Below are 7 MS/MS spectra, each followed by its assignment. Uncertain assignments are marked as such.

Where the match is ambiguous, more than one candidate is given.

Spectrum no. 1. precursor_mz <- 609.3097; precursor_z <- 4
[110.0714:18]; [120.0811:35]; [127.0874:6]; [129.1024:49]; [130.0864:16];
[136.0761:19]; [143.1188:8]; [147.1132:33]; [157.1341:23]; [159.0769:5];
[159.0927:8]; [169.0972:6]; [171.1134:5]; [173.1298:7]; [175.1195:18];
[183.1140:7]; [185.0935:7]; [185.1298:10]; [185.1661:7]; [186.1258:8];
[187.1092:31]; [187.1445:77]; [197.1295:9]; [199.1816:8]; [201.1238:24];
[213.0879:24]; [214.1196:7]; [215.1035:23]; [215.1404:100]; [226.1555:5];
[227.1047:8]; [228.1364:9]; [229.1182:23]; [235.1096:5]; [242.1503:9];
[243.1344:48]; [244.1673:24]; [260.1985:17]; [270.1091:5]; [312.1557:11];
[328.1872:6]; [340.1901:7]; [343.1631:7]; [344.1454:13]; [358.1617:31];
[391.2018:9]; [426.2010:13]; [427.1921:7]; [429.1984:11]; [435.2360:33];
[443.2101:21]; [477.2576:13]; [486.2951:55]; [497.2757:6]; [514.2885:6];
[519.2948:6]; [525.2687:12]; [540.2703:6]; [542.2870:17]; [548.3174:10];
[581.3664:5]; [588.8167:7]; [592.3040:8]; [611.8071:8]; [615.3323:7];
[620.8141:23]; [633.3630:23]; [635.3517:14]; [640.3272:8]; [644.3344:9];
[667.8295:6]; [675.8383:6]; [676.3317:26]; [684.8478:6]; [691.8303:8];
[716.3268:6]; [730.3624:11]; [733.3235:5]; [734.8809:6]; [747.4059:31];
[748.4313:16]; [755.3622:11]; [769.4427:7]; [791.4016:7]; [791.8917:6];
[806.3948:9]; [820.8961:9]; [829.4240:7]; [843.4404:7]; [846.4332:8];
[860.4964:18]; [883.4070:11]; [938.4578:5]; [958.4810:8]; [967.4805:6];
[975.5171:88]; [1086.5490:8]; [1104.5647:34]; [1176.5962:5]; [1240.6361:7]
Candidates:
- VDIDVPDVNVQGPDW[Oxidation]HLKM[Oxidation]PK 70%
Assignments: 110.0714 is imm(H) | 129.1024 is y1-H2O | 130.0864 is y1-NH3 | 147.1132 is y1 | 159.0927 is imm(W) | 187.1092 is a2 | 215.1035 is b2 | 226.1555 is y2-H2O | 244.1673 is y2 | 270.1091 is int(GPD) | 312.1557 is int(DVP) | 328.1872 is b3 | 344.1454 is int(DID) | 391.2018 is y3 | 426.2010 is int(PDVN) | 443.2101 is b4 | 514.2885 is a5 | 519.2948 is y4 | 525.2687 is int(PDVNV) | 542.2870 is b5 | 588.8167 is y10-CH4SO^2 | 592.3040 is y9^2 | 611.8071 is y10-H2O^2 | 620.8141 is y10^2 | 675.8383 is y11-H2O^2 | 676.3317 is y11-NH3^2 | 684.8478 is y11^2 | 769.4427 is y6 | 791.4016 is y13^2 | 938.4578 is y16-NH3^2 | 958.4810 is b17^2 | 967.4805 is b9 | 1086.5490 is y8 | 1176.5962 is b11-H2O | 1240.6361 is y10

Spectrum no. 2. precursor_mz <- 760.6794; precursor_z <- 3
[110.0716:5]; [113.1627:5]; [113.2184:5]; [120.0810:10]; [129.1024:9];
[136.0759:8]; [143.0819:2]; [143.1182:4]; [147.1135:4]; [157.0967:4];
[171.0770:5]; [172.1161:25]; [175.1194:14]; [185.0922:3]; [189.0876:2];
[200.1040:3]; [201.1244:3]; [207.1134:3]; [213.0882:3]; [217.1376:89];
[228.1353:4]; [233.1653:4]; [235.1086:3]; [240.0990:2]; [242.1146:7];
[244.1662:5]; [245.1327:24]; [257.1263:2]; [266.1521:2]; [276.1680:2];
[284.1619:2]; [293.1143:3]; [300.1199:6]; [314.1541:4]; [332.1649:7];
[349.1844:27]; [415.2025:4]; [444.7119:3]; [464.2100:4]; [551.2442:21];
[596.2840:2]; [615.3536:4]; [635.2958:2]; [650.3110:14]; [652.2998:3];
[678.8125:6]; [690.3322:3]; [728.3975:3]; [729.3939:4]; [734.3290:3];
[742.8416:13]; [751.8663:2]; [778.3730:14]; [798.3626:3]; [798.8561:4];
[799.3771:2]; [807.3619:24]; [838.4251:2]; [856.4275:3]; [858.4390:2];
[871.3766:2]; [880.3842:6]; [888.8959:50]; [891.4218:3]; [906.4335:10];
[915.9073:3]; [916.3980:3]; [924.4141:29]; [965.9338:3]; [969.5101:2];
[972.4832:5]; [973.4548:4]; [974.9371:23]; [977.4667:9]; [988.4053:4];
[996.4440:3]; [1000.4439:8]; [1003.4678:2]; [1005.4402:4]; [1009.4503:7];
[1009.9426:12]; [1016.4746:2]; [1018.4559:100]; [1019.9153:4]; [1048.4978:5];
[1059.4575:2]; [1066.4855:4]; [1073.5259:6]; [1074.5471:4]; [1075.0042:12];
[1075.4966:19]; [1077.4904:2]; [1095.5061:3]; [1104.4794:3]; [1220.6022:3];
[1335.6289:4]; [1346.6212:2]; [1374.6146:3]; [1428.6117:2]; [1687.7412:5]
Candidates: unidentified

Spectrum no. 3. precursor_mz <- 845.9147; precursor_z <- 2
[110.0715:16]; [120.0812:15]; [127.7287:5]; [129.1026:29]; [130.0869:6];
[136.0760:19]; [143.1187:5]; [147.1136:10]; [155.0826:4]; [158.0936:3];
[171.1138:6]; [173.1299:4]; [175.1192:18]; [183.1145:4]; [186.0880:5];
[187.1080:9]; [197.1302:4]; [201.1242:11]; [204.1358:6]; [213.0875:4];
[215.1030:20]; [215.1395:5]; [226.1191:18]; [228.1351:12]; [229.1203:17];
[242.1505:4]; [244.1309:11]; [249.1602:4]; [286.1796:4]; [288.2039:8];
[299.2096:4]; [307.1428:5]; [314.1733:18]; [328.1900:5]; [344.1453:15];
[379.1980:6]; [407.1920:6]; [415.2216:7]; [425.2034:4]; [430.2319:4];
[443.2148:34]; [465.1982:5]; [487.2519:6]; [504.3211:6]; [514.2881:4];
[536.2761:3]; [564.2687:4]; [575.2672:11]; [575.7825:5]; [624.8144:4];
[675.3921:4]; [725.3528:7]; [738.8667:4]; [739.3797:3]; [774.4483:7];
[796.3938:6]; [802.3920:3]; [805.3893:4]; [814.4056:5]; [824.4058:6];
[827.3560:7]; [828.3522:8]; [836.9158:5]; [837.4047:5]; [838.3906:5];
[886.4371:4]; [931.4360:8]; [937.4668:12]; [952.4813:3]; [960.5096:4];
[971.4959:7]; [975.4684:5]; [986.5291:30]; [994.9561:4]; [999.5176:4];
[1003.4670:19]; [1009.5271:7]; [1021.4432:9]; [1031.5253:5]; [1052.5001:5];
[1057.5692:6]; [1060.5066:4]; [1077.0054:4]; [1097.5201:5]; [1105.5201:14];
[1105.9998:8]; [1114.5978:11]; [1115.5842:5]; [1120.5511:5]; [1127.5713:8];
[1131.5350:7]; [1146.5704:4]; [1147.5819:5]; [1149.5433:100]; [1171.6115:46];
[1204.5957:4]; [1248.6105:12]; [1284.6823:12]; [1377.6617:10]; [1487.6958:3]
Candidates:
- VDVEVPDVSLEGPEGK with a sodium ion in place of a proton (+21.982 Da); the site is not settled 90%
Assignments: 129.1026 is y1-H2O | 130.0869 is y1-NH3 | 147.1136 is y1 | 187.1080 is a2 | 204.1358 is y2 | 215.1030 is b2 | 286.1796 is a3 | 314.1733 is b3 | 328.1900 is int(VEV) | 344.1453 is int(DVE) | 415.2216 is a4 | 425.2034 is b4-H2O | 430.2319 is y4 | 443.2148 is b4 | 487.2519 is y5 | 575.2672 is y11^2 | 624.8144 is y12^2 | 738.8667 is y14^2 | 796.3938 is y15^2 | 836.9158 is precursor-H2O^2 | 837.4047 is precursor-NH3^2 | 838.3906 is y8 | 937.4668 is y9 | 1052.5001 is y10 | 1131.5350 is y11-H2O | 1149.5433 is y11 | 1204.5957 is b11 | 1248.6105 is y12 | 1377.6617 is y13 | 1487.6958 is b14

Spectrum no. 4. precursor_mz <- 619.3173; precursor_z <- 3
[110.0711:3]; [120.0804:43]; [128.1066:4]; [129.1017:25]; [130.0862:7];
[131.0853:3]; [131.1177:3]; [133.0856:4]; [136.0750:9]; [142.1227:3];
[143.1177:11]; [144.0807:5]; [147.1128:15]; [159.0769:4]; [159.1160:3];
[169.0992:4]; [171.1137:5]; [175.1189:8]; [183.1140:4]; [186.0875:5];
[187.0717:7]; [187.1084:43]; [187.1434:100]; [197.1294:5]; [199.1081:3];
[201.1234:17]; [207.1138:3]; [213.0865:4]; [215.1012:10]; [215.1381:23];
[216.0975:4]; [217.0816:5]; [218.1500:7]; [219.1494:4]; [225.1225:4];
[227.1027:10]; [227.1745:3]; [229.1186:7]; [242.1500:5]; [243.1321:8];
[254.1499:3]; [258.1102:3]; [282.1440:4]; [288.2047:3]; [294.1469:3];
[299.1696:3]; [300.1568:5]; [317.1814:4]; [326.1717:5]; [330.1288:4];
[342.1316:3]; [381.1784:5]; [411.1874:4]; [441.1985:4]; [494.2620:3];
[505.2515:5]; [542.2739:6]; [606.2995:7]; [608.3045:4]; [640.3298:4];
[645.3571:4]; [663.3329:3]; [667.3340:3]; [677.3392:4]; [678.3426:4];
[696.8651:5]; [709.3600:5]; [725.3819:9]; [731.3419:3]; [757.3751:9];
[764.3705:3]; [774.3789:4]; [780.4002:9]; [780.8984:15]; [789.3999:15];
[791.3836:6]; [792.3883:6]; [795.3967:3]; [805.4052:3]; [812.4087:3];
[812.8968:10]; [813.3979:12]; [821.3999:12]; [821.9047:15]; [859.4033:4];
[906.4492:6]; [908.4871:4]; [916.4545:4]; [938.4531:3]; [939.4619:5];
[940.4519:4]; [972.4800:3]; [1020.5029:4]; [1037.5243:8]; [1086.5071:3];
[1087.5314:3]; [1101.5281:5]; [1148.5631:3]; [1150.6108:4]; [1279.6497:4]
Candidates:
- TLQGLEIELQSQLSM[Oxidation]K + a sodium ion in place of a proton (+21.982 Da) (site open) 45%
- TIQGLEIELQSQLSM[Oxidation]K with a sodium ion in place of a proton (+21.982 Da); the site is not settled 45%
Assignments (best match): 129.1017 is y1-H2O | 130.0862 is y1-NH3 | 147.1128 is y1 | 187.1434 is a2 | 197.1294 is b2-H2O | 215.1381 is b2 | 282.1440 is int(GLE-H2O) | 294.1469 is y2 | 299.1696 is int(LQG) | 300.1568 is int(GLE) | 317.1814 is y3-CH4SO | 326.1717 is b3-NH3 | 381.1784 is y3 | 494.2620 is y4 | 505.2515 is y13^3 | 645.3571 is y6-CH4SO | 709.3600 is y6 | 725.3819 is y13-CH4SO^2 | 757.3751 is y13^2 | 812.4087 is y14-H2O^2 | 812.8968 is y14-NH3^2 | 813.3979 is y14-NH3^2 13C | 821.3999 is y14^2 | 821.9047 is y14^2 13C | 906.4492 is b8 | 1037.5243 is y9-CH4SO | 1101.5281 is y9 | 1279.6497 is y11-CH4SO

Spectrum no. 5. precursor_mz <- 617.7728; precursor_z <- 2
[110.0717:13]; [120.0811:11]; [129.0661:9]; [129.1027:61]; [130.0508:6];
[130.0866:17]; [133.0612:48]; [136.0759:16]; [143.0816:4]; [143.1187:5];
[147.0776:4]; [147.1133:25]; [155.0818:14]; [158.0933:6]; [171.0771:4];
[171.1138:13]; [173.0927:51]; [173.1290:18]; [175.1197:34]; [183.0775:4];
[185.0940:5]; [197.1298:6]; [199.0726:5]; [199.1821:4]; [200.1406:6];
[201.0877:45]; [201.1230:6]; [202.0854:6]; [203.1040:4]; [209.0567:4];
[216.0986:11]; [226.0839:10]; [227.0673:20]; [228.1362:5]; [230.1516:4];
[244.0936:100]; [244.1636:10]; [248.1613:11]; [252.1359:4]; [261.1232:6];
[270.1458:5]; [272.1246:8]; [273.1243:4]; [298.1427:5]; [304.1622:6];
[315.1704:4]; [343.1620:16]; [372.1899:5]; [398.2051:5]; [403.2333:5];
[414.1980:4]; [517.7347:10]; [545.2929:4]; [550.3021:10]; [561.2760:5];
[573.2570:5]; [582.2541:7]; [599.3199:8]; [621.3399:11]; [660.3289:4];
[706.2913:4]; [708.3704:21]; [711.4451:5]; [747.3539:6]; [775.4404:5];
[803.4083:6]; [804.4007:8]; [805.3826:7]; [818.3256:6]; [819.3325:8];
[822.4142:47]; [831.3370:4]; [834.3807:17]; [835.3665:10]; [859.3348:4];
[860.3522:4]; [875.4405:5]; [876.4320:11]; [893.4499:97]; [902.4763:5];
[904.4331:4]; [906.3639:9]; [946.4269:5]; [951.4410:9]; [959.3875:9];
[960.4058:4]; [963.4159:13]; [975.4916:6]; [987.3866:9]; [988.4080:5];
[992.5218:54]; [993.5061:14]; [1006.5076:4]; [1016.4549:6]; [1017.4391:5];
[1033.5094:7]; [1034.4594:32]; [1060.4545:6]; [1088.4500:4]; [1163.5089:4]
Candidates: no confident match

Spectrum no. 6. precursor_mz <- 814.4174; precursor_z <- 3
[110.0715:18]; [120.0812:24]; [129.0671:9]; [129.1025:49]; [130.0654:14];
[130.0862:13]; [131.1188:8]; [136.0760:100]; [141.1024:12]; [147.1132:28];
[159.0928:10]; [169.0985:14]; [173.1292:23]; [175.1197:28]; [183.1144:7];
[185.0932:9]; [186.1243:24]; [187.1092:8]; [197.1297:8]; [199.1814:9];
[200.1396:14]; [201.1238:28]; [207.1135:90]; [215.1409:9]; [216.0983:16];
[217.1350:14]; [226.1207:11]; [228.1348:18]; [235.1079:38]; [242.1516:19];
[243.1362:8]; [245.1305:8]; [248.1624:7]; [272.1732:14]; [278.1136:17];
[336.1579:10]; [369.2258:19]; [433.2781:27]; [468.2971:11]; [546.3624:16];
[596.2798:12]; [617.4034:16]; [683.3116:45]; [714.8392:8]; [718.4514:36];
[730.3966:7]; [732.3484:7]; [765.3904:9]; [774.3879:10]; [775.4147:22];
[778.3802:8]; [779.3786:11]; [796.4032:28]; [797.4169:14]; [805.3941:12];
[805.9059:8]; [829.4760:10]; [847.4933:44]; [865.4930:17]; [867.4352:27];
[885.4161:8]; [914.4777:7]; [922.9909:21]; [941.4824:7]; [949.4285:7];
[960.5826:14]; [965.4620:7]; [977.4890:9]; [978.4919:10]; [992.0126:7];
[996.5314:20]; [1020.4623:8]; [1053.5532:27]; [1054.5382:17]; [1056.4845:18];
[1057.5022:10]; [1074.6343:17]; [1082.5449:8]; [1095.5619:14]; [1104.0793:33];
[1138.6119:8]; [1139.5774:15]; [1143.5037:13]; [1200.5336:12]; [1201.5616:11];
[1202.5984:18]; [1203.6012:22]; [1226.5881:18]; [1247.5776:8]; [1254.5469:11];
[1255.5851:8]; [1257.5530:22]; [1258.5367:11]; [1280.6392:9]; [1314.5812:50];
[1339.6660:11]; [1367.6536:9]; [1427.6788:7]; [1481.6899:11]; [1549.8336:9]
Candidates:
- AYTNFDAERDALNIETAIK[Carbamidomethyl]TK 90%
Modified residues: carbamidomethylation on K19
Bond coverage: 15 of 20
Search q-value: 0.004
Assignments: 120.0812 is imm(F) | 129.1025 is y1-H2O | 130.0862 is y1-NH3 | 136.0760 is imm(Y) | 147.1132 is y1 | 207.1135 is a2 | 235.1079 is b2 | 248.1624 is y2 | 336.1579 is b3 | 433.2781 is y3 | 546.3624 is y4 | 617.4034 is y5 | 718.4514 is y6 | 732.3484 is b13-H2O^2 | 829.4760 is y7-H2O | 847.4933 is y7 | 865.4930 is y15^2 | 914.4777 is y16-NH3^2 | 922.9909 is y16^2 | 960.5826 is y8 | 996.5314 is y17^2 | 1053.5532 is y18^2 | 1074.6343 is y9 | 1095.5619 is y19-NH3^2 | 1104.0793 is y19^2 | 1139.5774 is b20-NH3^2 | 1254.5469 is b11 | 1367.6536 is b12 | 1481.6899 is b13

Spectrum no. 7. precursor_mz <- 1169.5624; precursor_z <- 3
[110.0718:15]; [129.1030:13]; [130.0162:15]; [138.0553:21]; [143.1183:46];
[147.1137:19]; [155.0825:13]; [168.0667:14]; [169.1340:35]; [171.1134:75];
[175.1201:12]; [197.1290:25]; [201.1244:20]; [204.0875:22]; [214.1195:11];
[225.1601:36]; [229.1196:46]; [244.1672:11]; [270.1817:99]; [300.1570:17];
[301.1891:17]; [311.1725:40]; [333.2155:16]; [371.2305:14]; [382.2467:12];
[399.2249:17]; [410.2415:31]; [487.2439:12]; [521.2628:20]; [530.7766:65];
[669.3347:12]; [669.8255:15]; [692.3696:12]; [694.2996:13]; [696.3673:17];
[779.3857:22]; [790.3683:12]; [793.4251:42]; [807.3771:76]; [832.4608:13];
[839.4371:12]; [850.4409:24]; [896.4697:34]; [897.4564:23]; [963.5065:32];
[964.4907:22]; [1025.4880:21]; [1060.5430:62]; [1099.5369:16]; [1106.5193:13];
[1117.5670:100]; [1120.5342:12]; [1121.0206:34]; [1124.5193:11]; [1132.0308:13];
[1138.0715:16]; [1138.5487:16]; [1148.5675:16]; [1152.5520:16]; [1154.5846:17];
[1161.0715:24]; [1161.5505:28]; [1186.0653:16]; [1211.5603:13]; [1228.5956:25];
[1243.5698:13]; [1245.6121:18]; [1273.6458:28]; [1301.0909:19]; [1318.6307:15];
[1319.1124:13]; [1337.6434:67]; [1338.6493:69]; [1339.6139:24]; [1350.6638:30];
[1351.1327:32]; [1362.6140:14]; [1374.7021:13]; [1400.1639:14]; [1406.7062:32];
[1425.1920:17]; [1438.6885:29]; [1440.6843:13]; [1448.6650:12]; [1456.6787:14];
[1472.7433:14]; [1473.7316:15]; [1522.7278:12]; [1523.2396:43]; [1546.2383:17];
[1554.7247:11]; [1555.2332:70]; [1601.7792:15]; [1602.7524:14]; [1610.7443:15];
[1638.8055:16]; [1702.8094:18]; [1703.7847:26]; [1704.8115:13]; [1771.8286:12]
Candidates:
- GHQGEQGLP[Oxidation]GFSTSGSSSFGLNLQGPP[Oxidation]GPP[Oxidation]GPQGPK 35%
Assignments: 110.0718 is imm(H) | 129.1030 is y1-H2O | 147.1137 is y1 | 244.1672 is y2 | 301.1891 is y3 | 530.7766 is y11^2 | 694.2996 is b7 | 696.3673 is y7 | 779.3857 is a8 | 793.4251 is y8 | 807.3771 is b8 | 850.4409 is y9 | 963.5065 is y10 | 1060.5430 is y11 | 1106.5193 is b11-H2O | 1117.5670 is y12 | 1124.5193 is b11 | 1148.5675 is y24^2 | 1211.5603 is b12 | 1228.5956 is y13-NH3 | 1245.6121 is y13 | 1350.6638 is y28^2 | 1472.7433 is y15 | 1555.2332 is y32-H2O^2

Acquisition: Sample: Homo sapiens. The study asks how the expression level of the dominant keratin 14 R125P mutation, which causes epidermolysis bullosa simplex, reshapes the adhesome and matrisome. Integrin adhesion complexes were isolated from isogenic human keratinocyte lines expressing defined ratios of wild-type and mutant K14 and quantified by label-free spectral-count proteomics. Digestion: trypsin. The experiment used Q Exactive HF as its mass spectrometer.